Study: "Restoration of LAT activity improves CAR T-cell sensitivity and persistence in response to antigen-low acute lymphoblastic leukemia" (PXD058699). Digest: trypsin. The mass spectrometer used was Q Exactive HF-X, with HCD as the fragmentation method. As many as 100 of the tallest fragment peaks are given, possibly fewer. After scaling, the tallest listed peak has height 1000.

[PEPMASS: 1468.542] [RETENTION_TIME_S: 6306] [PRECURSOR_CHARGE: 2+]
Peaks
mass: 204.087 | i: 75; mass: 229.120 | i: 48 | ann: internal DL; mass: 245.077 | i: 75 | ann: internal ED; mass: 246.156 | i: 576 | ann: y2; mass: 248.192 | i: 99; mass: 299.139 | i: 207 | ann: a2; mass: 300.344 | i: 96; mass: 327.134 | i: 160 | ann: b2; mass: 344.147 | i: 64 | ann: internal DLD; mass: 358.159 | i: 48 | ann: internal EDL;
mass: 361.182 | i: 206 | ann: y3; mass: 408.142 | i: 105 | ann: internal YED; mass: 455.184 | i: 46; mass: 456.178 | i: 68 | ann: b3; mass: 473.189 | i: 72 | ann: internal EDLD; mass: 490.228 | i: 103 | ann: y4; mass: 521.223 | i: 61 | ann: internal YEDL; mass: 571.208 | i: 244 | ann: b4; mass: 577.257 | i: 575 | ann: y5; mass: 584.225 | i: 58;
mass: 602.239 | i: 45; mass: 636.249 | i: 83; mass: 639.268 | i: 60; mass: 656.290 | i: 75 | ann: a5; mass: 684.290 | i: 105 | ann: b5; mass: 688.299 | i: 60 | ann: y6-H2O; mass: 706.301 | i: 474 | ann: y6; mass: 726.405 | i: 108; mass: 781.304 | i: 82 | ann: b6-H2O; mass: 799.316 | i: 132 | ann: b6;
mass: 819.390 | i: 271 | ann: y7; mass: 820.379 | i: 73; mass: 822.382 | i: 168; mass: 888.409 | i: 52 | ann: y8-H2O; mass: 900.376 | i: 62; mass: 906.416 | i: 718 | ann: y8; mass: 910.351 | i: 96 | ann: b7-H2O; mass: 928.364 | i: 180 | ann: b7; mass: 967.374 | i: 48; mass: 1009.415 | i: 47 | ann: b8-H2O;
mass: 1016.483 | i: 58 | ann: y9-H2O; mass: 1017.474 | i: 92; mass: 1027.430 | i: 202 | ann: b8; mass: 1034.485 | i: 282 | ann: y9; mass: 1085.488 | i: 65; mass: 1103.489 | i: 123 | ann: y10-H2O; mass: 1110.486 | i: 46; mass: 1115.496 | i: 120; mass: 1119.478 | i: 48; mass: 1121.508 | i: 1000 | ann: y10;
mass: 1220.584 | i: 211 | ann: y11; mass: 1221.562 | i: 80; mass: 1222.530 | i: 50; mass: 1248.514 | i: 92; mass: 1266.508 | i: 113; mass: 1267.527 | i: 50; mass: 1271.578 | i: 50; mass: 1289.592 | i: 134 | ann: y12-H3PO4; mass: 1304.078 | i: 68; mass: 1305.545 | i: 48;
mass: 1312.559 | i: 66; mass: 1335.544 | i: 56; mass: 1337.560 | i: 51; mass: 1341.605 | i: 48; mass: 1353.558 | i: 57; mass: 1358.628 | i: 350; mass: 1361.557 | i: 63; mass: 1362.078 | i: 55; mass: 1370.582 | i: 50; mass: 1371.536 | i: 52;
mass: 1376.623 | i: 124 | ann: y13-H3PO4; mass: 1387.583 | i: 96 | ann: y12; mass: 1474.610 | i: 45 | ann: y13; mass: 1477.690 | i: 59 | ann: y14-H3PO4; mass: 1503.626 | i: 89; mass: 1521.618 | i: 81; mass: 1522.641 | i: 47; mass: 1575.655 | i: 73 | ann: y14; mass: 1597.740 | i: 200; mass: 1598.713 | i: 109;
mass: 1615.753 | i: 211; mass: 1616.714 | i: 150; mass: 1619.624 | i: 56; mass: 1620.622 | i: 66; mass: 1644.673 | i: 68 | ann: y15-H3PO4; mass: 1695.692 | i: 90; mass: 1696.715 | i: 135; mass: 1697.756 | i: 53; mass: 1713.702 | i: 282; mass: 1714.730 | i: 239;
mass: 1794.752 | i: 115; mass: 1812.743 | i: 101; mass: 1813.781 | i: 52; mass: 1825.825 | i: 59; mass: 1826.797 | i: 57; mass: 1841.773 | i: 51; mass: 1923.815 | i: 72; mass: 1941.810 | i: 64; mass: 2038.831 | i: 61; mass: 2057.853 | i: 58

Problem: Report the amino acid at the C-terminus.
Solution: R, arginine.

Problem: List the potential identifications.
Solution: YYEDLDEVS[Phospho]S[Phospho]TSS[Phospho]VSQSLESEDAR, 0.95

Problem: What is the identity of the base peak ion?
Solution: You are looking at y10 at m/z 1121.508, which corresponds to the last 10 residues (SQSLESEDAR), charge 1+.

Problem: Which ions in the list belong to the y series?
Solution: y2, y3, y4, y5, y6, y7, y8, y9, y10, y11, y12, y13 and y14.

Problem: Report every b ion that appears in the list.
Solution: b2, b3, b4, b5, b6, b7 and b8.

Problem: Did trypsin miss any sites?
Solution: The peptide contains none.